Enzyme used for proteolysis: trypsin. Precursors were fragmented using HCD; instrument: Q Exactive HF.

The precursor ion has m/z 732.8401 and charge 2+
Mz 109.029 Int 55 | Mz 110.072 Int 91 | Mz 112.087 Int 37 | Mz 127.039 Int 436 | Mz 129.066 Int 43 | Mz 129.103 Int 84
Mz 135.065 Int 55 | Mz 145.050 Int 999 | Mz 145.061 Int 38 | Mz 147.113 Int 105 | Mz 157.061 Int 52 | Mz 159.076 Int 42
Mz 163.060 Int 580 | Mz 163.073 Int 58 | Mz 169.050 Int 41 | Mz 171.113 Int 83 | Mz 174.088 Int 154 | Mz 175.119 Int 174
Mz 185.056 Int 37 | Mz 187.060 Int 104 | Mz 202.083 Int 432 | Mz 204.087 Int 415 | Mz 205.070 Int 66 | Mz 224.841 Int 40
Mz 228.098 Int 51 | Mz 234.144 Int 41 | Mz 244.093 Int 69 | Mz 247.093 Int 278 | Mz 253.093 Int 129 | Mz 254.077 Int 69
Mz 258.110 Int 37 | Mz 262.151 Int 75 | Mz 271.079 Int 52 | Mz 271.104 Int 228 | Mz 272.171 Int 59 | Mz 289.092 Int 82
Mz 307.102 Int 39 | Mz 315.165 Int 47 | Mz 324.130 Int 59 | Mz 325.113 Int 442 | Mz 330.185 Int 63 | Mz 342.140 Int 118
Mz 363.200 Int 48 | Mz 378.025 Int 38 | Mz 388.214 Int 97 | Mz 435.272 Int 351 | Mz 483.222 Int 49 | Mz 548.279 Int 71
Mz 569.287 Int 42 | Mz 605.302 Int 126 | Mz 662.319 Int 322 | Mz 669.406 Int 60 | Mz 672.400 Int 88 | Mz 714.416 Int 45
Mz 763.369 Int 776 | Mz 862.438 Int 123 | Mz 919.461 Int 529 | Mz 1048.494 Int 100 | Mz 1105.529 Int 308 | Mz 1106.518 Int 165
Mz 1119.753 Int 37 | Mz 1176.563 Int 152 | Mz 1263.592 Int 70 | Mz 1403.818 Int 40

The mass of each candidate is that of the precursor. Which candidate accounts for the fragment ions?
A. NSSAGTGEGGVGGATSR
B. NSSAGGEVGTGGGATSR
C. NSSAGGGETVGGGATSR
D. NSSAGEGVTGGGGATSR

Answer: D
The counts of b and y ions that match are 9 for A, 12 for B, 10 for C and 14 for D.

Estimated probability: 0.99
Fragment annotation:
imm R-NH3	112.087
a2	174.088
y1	175.119
b2-NH3	185.056
b2	202.083
GEG internal	244.093
AGE internal	258.110
y2	262.151
b3-H2O	271.104
GVTG internal	315.165
b4-H2O	342.140
y3	363.200
y6	548.279
y7	605.302
y8	662.319
y9	763.369
y10	862.438
y11	919.461
y12	1048.494
y13	1105.529
y14	1176.563
y15	1263.592